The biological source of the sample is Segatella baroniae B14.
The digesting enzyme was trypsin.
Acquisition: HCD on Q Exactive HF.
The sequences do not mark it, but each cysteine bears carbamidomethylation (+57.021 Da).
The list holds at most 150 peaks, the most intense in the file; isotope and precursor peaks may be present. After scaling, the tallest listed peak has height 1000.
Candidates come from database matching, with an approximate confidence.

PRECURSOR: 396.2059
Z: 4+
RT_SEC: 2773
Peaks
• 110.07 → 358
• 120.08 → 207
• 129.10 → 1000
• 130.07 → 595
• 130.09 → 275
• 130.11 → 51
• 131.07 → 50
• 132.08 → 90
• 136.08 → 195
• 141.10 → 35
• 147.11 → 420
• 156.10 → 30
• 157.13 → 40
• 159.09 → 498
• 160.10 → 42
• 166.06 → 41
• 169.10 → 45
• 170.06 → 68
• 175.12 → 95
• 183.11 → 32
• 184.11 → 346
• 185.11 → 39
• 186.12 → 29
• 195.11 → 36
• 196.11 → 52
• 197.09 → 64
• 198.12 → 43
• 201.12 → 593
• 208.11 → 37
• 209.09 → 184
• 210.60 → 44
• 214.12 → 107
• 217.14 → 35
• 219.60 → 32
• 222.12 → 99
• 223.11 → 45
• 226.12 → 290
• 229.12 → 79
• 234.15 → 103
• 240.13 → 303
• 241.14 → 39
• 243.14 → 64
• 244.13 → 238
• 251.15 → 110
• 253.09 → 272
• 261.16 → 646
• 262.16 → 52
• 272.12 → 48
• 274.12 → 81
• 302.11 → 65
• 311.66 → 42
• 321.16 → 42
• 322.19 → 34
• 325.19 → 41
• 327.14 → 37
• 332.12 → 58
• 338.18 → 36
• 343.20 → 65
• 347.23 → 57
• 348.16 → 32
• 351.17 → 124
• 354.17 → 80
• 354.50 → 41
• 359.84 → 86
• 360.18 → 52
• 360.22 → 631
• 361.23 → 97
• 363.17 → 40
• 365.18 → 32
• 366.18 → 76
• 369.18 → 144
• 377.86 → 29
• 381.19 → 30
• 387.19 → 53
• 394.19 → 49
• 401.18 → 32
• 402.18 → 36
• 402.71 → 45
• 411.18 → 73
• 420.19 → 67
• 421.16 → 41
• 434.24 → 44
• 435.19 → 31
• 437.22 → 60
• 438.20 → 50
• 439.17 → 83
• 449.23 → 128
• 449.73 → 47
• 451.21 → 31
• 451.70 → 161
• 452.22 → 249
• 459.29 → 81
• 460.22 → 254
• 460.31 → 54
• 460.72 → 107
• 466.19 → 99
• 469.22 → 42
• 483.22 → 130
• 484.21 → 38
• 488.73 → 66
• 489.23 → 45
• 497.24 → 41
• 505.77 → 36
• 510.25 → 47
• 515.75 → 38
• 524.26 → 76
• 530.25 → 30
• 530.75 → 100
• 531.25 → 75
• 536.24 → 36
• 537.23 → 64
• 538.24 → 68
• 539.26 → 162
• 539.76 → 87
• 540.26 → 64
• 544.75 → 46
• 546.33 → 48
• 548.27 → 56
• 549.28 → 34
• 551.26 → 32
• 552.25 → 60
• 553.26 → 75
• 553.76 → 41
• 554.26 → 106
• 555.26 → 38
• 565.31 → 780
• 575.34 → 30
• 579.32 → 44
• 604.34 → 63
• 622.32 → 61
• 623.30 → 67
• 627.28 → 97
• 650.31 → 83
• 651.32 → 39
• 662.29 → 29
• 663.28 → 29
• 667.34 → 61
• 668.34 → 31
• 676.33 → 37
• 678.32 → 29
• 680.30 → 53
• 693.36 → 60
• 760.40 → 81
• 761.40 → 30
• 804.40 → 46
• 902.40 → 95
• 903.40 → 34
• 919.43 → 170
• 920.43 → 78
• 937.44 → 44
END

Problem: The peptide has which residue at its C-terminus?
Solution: K (lysine).

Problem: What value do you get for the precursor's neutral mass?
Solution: 1580.794 Da, from (m/z − 1.00728) × 4.

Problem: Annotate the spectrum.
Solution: 147.11 y1, 261.16 y2, 360.22 y3, 459.29 y4, 760.40 y6, 449.23 y7++, 505.77 y8++, 387.19 b3, 937.44 b8, 469.22 b8++, 129.10 y1-H2O, 130.09 y1-NH3, 243.14 y2-H2O, 244.13 y2-NH3, 343.20 y3-NH3, 240.13 b2-H2O, 369.18 b3-H2O, 483.22 b4-H2O, 554.26 b5-H2O, 667.34 b6-H2O, 804.40 b7-H2O, 402.71 b7-H2O++, 919.43 b8-H2O, 460.22 b8-H2O++, 553.26 b9-H2O++, 322.19 int(AIH), 366.18 int(IHD), 401.18 int(DWV), 437.22 int(AIHD), 538.24 int(HDWV), 552.25 int(IHDW), 110.07 immonium H, 159.09 immonium W, 130.11 y1-H2O isotope, 160.10 immonium W isotope, 241.14 b2-H2O isotope, 262.16 y2 isotope, 361.23 y3 isotope, 449.73 y7++ isotope, 460.72 b8-H2O++ isotope, 553.76 b9-H2O++ isotope, 668.34 b6-H2O isotope, 761.40 y6 isotope, 920.43 b8-H2O isotope

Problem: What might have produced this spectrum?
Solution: EKENAIHDWVVNK, probability 0.99

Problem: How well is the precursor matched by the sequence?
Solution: The m/z calculates to 396.2060, so the error is -0.1 ppm.

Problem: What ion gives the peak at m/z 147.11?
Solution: Assignment for m/z 147.11: y1, i.e. the last residue (K), charge 1+.